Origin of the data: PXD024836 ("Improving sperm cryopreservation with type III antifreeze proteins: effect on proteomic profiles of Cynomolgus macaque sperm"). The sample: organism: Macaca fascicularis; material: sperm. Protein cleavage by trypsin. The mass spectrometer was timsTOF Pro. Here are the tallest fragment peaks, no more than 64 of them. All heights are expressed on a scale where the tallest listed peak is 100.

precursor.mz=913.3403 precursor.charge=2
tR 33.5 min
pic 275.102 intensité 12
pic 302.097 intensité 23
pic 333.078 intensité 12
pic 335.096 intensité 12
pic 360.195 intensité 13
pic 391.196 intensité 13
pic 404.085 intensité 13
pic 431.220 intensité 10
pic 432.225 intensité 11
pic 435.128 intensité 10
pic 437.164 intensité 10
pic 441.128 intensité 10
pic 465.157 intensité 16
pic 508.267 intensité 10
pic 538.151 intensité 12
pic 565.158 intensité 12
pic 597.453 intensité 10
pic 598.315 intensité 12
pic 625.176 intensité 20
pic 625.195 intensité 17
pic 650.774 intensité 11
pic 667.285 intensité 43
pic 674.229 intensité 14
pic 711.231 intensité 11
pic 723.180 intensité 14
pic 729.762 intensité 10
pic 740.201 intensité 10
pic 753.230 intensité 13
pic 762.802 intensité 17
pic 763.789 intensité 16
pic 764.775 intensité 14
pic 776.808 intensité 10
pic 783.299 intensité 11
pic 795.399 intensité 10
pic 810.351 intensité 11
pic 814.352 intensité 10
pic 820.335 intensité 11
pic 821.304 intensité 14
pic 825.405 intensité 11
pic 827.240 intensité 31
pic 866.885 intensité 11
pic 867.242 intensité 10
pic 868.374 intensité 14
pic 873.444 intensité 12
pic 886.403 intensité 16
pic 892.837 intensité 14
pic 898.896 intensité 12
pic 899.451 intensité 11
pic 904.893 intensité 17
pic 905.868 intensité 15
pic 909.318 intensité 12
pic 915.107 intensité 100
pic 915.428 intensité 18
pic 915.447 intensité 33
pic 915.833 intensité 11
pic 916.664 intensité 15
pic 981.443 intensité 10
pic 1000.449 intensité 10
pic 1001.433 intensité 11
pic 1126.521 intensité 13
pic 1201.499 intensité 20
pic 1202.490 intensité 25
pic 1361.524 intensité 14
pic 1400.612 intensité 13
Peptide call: DGEYC[Carbamidomethyl]DSGGAFC[Carbamidomethyl]FQGR (90%)
Formula: C75H104N22O28S2
Theoretical neutral mass: 1824.6832 Da
Error: -9.4 ppm
Share of listed intensity explained: 24%
Bond coverage: 8 of 15
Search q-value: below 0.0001
Matched peaks: 302.097 -> b_3+, 360.195 -> y_3+, 437.164 -> a_4+, 465.157 -> b_4+, 625.195 -> b_5+, 667.285 -> y_5+, 740.201 -> b_6+, 762.802 -> y_13++, 814.352 -> y_6+, 827.240 -> b_7+, 868.374 -> y_7-NH3+, 1201.499 -> y_11+, 1361.524 -> y_12+